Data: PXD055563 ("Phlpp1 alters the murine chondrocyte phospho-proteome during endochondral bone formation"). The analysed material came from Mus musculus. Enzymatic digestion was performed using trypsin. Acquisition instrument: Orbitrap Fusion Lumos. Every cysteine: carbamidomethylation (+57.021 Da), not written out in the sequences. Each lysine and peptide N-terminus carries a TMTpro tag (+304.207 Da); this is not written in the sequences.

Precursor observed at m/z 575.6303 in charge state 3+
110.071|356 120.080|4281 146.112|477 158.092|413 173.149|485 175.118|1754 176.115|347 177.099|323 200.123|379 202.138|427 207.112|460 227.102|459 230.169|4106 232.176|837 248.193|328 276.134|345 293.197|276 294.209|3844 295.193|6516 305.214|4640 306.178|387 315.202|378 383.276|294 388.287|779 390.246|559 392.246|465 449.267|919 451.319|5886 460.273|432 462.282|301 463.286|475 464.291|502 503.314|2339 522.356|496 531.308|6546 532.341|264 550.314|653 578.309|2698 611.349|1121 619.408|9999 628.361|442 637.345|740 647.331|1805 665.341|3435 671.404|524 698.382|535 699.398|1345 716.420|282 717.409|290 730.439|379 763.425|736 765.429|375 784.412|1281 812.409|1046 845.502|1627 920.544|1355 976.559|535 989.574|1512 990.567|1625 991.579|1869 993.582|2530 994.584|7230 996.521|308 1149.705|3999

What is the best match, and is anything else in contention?
SGESFQSSCK
Probability: 0.99

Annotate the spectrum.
{"imm. F": 120.080, "tag ion": 305.214, "y2^2+": 306.178, "b1": 392.246, "b2": 449.267, "y1": 451.319, "a3": 550.314, "b3": 578.309, "y2": 611.349, "a4": 637.345, "b4-18": 647.331, "b4": 665.341, "y3": 698.382, "a5": 784.412, "b5": 812.409}

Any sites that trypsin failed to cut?
Zero missed sites.